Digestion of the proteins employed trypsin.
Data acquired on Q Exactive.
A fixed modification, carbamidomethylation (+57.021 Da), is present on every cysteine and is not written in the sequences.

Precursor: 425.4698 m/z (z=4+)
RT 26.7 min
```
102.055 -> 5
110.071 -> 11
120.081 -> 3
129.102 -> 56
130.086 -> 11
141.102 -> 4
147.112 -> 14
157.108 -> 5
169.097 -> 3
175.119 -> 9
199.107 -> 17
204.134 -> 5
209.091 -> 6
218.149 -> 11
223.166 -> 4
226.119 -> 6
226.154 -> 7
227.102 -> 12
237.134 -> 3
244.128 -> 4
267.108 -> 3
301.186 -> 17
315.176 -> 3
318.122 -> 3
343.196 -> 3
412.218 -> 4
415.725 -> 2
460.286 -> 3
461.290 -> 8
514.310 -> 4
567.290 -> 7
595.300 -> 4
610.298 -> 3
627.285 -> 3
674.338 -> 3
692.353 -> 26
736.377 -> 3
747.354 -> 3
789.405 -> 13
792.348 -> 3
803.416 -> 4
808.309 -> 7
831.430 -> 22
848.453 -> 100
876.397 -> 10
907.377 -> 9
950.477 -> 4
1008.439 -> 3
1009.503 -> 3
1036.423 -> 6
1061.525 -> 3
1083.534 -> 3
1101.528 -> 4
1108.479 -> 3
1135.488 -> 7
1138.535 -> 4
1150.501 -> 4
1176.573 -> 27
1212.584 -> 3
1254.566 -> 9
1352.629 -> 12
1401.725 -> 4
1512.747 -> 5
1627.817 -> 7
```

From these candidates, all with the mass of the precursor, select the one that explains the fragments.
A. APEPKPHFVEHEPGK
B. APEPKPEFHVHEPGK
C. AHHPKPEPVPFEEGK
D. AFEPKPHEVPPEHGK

Option B: APEPKPEFHVHEPGK. Matched b and y ions by option: 8 for A, 10 for B, 3 for C and 4 for D.

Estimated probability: 99%
Annotated peaks: 129.10 (y1-H2O), 1176.57 (y10), 301.19 (y3), 147.11 (y1), 130.09 (y1-NH3), 110.07 (Imm-H), 567.29 (y5), 1627.82 (y14), 1512.75 (y13-H2O), 102.06 (Imm-E), 204.13 (y2), 803.42 (y7), 412.22 (y4-H2O), 950.48 (y8), 141.10 (a2), 1401.73 (y12), 747.35 (PEFHVH internal), 120.08 (Imm-F), 169.10 (b2), 736.38 (PKPEFH internal), 610.30 (PEFHV internal)